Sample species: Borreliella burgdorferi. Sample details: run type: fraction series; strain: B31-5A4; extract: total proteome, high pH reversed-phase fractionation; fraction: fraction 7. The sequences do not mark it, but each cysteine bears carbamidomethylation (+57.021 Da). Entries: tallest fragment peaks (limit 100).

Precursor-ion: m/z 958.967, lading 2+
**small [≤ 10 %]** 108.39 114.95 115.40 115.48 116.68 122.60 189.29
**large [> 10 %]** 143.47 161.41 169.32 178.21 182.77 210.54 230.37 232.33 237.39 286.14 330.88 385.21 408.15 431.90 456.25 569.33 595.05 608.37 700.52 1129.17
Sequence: not identified